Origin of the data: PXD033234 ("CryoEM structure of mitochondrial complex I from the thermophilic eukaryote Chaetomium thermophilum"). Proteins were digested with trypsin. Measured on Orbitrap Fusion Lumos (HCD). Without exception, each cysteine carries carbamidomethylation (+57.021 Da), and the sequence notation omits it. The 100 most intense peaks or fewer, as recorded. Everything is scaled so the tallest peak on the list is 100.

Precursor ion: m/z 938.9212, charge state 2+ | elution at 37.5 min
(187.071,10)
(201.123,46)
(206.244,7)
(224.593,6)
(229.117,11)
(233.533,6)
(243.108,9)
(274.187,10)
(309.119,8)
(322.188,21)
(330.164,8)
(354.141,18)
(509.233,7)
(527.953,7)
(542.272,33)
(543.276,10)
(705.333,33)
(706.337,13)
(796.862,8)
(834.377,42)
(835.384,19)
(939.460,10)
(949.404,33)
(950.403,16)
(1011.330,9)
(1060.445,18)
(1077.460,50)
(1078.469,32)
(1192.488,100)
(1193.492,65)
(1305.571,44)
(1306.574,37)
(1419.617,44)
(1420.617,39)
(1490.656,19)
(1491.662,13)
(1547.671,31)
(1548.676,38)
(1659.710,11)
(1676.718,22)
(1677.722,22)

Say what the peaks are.
| m/z | ion |
|---|---|
| 322.188 | y2 +FR |
| 542.272 | y4 +GY |
| 705.333 | y5 +Y |
| 834.377 | y6 +E |
| 949.404 | y7 +D |
| 1077.460 | y8 +Q |
| 1192.488 | y9 +D |
| 1305.571 | y10 +L |
| 1419.617 | y11 +N |
| 1490.656 | y12 +A |
| 1547.671 | y13 +G |
| 1676.718 | y14 +E |
| 201.123 | b2 +TV |
| 330.164 | b3 +E |
| 1060.445 | y8-17 |
| 187.071 | int EG |
| 229.117 | int VE |
| 243.108 | int GAN |
| 543.276 | y4 iso1 |
| 706.337 | y5 iso1 |
| 835.384 | y6 iso1 |
| 950.403 | y7 iso1 |
| 1078.469 | y8 iso1 |
| 1193.492 | y9 iso1 |
| 1306.574 | y10 iso1 |
| 1420.617 | y11 iso1 |
| 1491.662 | y12 iso1 |
| 1548.676 | y13 iso1 |
| 1677.722 | y14 iso1 |

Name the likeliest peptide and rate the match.
TVEGANLDQDEYGYFR
Certainty: 99%
Other possibilities: none close

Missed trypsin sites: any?
Missed sites: 0.

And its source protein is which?
Putative integral membrane protein (CTHT_0001930, G0RZ72, Chaetomium thermophilum), residues 410 to 425.